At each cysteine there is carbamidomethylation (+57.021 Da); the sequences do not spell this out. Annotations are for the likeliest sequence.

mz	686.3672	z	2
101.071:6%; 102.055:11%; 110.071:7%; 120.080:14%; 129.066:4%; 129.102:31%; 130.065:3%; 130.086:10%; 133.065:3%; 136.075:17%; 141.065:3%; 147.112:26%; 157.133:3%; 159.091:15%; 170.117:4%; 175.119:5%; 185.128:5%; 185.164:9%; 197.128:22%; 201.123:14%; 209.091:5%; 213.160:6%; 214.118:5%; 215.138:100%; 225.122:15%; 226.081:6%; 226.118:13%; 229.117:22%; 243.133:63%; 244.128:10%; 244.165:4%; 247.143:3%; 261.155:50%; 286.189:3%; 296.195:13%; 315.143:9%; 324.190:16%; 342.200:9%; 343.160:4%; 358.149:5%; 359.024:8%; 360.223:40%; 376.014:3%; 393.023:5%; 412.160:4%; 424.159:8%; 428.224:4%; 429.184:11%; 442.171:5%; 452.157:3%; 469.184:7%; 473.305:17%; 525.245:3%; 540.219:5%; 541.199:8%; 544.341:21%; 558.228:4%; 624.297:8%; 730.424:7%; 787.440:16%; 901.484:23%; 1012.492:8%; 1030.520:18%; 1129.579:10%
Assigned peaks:
147.112 → y1+
261.155 → y2+
360.223 → y3+
473.305 → y4+
544.341 → y5+
730.424 → y6+
787.440 → y7+
901.484 → y8+
1030.520 → y9+
1129.579 → y10+
243.133 → b2+
342.200 → b3+
1012.492 → b9+
129.102 → y1-H2O+
130.086 → y1-NH3+
244.128 → y2-NH3+
225.122 → b2-H2O+
324.190 → b3-H2O+
624.297 → b6-H2O+
102.055 → a1+
215.138 → a2+
157.133 → internal AI-CO
185.128 → internal AI
185.164 → internal LV-CO
201.123 → internal VE-CO
213.160 → internal LV
214.118 → internal VN
229.117 → internal VE
315.143 → internal GWA
343.160 → internal VEN
358.149 → internal NGW
428.224 → internal GWAI
429.184 → internal NGWA
159.091 → imm. W
Possible peptides:
1) ELVENGWAIVNK	very strong, 99%
Modified residues: none
Molecular formula: C62H98N16O19
Calculated mass: 1370.7194 Da
Error: +0.3 ppm
Cleavages seen: 10 of 11
Source protein: Endonuclease LCL3 (DASC09_028880, A0AAV5QN32)
Position in protein: 843-854
Stretches of unproven order: E1-L2

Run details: Sample source (organism): Saccharomycopsis capsularis. The sample: strain: CBS5638; material: cells; time: 3 days (vegetative growth); medium: YPD agar. Digestion was done with trypsin. Spectra from Q Exactive. These are deconvoluted peaks, so an ion of higher charge, the precursor included, can appear at its 1+ m/z.